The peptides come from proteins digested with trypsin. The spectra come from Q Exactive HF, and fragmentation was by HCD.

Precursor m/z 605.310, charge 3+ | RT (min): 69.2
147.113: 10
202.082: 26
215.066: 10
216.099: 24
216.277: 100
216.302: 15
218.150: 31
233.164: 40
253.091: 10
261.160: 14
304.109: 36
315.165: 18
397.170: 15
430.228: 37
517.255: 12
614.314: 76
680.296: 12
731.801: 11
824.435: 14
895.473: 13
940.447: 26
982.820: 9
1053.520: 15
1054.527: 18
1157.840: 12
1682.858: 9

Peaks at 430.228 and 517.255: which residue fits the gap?
The step is 87.027; serine (S) has residue mass 87.032 and matches it.

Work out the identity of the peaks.
y1 +K at 147.113 | y2 +A at 218.150 | y4 +PD at 430.228 | y5 +S at 517.255 | y6 +P at 614.314 | b2 +FL at 261.160 | b8 at 940.447 | b9 +L at 1053.520 | y3-H2O at 315.165 | a2 at 233.164 | int DH at 253.091 | int PSPD at 397.170 | b9 iso1 at 1054.527

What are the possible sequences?
FLLDHQGELFPSPDAK
Certainty: 0.99
Other possibilities: none found

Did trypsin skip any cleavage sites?
Zero missed sites.

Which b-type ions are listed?
b2, b8 and b9.

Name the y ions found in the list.
y1, y2, y4, y5 and y6.

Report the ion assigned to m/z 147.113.
m/z 147.113 corresponds to y1, i.e. the last residue (K), charge 1+.